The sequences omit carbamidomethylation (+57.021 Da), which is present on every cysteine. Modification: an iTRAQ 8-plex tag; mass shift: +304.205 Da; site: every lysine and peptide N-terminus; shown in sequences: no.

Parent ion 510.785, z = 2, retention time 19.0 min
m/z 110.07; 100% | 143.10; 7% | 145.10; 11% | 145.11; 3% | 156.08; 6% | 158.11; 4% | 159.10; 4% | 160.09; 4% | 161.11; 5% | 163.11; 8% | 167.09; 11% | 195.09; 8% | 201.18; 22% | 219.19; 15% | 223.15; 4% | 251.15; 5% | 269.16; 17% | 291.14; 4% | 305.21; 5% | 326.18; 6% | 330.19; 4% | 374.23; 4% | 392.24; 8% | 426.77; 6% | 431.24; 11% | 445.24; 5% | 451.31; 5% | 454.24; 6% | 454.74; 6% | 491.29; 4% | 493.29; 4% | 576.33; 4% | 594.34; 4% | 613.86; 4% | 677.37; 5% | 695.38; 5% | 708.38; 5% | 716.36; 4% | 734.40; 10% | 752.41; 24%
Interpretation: STTTGHL, probability 99%
Matched intensity: 59%; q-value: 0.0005; Neutral mass: 1019.555 Da; Residues whose order the peaks leave open: none
Peak identities:
imm. H	110.07
GH-CO internal	167.09
GH internal	195.09
y2-H2O	251.15
y2	269.16
cleaved tag	305.21
y3	326.18
b1	392.24
b6²⁺	445.24
b2	493.29
b3-H2O	576.33
b3	594.34
b4-H2O	677.37
b4	695.38
b5-H2O	734.40
b5	752.41

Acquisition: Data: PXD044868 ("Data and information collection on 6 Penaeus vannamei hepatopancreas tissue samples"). Origin (species): Penaeus vannamei. Sample conditions: material: hepatopancreas; treatment: white spot syndrome virus infection; time: 12 h post infection. Protein cleavage by trypsin. MS instrument: Q Exactive HF.